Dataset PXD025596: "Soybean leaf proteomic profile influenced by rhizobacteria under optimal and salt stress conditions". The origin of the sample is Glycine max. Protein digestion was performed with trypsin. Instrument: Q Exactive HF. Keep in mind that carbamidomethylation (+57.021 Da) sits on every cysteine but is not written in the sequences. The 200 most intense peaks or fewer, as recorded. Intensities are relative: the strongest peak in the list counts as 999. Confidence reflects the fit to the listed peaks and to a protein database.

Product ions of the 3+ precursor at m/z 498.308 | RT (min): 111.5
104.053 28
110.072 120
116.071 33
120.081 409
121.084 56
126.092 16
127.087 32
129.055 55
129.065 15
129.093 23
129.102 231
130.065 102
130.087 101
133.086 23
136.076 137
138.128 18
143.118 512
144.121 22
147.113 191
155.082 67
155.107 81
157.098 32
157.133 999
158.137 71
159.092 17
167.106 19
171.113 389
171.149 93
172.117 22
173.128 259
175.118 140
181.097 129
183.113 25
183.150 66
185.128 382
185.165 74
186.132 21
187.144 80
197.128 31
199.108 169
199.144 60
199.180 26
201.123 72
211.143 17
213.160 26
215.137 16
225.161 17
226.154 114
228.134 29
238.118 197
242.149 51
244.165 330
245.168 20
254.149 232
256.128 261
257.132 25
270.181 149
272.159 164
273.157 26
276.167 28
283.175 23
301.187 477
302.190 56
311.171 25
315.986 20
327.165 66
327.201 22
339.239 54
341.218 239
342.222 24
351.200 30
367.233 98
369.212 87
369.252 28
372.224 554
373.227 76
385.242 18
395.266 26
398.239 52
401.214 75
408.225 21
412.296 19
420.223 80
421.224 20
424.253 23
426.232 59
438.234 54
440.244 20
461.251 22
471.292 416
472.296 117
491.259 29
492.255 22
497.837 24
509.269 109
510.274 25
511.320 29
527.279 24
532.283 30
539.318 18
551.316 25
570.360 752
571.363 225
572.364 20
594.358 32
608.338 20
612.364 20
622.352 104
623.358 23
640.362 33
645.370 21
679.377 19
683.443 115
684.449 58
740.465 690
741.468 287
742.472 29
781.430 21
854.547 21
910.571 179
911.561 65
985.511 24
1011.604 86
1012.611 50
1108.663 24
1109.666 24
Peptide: ALSLPTGIGIVVAGPK
Confidence: 0.99
Modified residues: none
Matched intensity: 78%
Order not shown by the fragments: A1-L2, P5-T6
Identified fragments: [(157.133, "a2"), (570.360, "y6"), (740.465, "y8"), (372.224, "y4"), (143.118, "int GI-CO"), (301.187, "y3"), (471.292, "y5"), (171.113, "int GI"), (185.128, "b2"), (244.165, "y2"), (741.468, "y8 isotope"), (256.128, "int PTG"), (173.128, "int LS-CO"), (341.218, "int GIGI"), (254.149, "b3-H2O"), (129.102, "y1-H2O"), (571.363, "y6 isotope"), (238.118, "int PTG-H2O"), (147.113, "y1"), (910.571, "y10"), (199.108, "int PT"), (272.159, "b3"), (270.181, "int GIV"), (181.097, "int PT-H2O"), (472.296, "y5 isotope"), (683.443, "y7"), (226.154, "y2-H2O"), (622.352, "b7-H2O"), (130.087, "y1-NH3"), (367.233, "b4-H2O"), (171.149, "int VV-CO"), (369.212, "int LPTG"), (373.227, "y4 isotope"), (185.165, "int IV-CO"), (201.123, "int LS"), (158.137, "a2 isotope"), (155.082, "int GP"), (183.150, "int LP-CO"), (199.144, "int VV"), (426.232, "int PTGIG"), (684.449, "y7 isotope"), (302.190, "y3 isotope"), (640.362, "b7"), (127.087, "int GP-CO"), (742.472, "y8 2nd isotope"), (228.134, "int GIG"), (213.160, "int IV"), (257.132, "int PTG isotope"), (183.113, "int LS-H2O"), (1109.666, "y12 isotope"), (342.222, "int GIGI isotope"), (1108.663, "y12"), (283.175, "y3-H2O"), (623.358, "b7-H2O isotope"), (172.117, "int GI isotope"), (144.121, "int GI-CO isotope"), (327.201, "int VVAG"), (186.132, "b2 isotope"), (245.168, "y2 isotope"), (572.364, "y6 2nd isotope"), (539.318, "int PTGIGI"), (385.242, "b4"), (211.143, "int LP"), (129.065, "int AG")]